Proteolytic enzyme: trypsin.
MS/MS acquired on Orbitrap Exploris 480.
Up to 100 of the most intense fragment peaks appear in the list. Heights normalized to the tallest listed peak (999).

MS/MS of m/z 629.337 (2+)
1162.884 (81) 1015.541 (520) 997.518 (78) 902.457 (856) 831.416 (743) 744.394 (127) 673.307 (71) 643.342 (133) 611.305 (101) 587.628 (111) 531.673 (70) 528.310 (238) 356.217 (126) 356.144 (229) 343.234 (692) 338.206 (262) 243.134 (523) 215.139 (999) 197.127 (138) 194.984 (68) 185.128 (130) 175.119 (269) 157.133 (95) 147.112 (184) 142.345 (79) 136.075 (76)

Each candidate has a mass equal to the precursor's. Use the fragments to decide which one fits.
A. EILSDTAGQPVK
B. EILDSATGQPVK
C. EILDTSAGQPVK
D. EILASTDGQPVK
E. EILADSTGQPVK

Option D. Match counts for b and y ions: 7 for A, 7 for B, 7 for C, 10 for D and 8 for E.

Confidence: very high
Interpreted peaks: y1 = 147.112, internal-LA-CO = 157.133, internal-LA = 185.128, internal-PV = 197.127, a2 = 215.139, b2 = 243.134, b3-H2O = 338.206, y3 = 343.234, b3 = 356.217, y5 = 528.310, y6 = 643.342, y7 = 744.394, y8 = 831.416, y9 = 902.457, y10-H2O = 997.518, y10 = 1015.541